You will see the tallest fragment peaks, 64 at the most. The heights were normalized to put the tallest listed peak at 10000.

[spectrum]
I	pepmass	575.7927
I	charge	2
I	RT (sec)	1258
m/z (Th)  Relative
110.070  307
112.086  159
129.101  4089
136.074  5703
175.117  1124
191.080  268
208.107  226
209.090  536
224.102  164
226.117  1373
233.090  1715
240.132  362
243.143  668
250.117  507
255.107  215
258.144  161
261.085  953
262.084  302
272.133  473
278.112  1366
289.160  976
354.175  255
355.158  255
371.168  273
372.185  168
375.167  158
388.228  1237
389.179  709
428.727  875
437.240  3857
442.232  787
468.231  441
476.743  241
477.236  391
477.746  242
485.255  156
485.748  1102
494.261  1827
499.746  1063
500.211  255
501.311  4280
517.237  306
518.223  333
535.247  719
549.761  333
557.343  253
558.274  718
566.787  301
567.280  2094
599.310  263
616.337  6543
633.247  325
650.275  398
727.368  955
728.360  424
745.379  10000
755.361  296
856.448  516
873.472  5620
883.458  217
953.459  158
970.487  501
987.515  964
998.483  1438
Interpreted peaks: y6+ 745.379, y5+ 616.337, Y immonium 136.074, y7+ 873.472, y4+ 501.311, y7++ 437.240, prec-NH3++ 567.280, y8++ 494.261, b2+ 278.112, y3+ 388.228, y1+ 175.117, y8-NH3++ 485.748, y2+ 289.160, y8+ 987.515, y6-H2O+ 727.368, b2-NH3+ 261.085, y7-NH3++ 428.727, b4+ 535.247, b3-NH3+ 389.179, NK internal 243.143, y7-NH3+ 856.448, a2+ 250.117, y8-NH3+ 970.487, y2-NH3+ 272.133, b5+ 650.275, KE-H2O internal 240.132, b4-NH3+ 518.223, b5-NH3+ 633.247, b4-H2O+ 517.237, prec-H2O++ 566.787, y5-NH3+ 599.310, NKE-H2O internal 354.175, NKE internal 372.185, KE internal 258.144, R-NH3 immonium 112.086, y8-H2O++ 485.255
Best match: YNKEDLVNR (0.99)
Modified residues: none
Mass error: -6.1 ppm
Share of listed intensity explained: 77%
Bond coverage: 8 of 8
Organism: Flavobacterium johnsoniae
Order taken from the database: none

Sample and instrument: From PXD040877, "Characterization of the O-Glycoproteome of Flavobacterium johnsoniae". Organism(s): Flavobacterium johnsoniae UW101. Sample details: strain: UW101; material: soluble fraction; extract: SDS-PAGE gel bands, trypsin digest. Digest: trypsin. The instrument was Orbitrap Fusion Lumos.